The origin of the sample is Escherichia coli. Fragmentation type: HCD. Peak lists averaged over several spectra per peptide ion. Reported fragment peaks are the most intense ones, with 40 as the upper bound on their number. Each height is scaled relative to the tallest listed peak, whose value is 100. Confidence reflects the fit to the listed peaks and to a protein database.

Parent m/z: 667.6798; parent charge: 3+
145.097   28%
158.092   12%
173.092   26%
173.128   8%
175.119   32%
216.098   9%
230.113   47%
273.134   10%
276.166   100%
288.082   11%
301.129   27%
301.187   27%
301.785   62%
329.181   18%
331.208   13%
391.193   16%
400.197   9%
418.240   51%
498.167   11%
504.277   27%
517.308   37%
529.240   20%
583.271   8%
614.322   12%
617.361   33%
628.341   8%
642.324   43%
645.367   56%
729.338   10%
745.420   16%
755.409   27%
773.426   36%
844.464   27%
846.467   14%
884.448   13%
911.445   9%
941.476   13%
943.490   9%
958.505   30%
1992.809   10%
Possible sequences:
1. TAGVLGDDLSLN[+0.9840]AQQVSGVR	very strong
PTMs: deamidation on N12
Molecular formula: C83H141N25O32
Calculated monoisotopic mass: 2000.0174 Da
Matched intensity: 50%
Organism: Escherichia coli
Order taken from the database: T1-A2, L5-D8, L9-N12, G18-V19
Labelled peaks: 145.097: a2+, 158.092: y1-NH3+, 173.092: b2+, 175.119: y1+, 230.113: b3+, 288.082: GDD internal, 301.187: a4+, 329.181: b4+, 331.208: y3+, 418.240: y4+, 517.308: y5+, 628.341: y6-NH3+, 645.367: y6+, 729.338: b8+, 755.409: y7-H2O+, 773.426: y7+, 844.464: y8+, 911.445: b10-H2O+, 941.476: y9-H2O+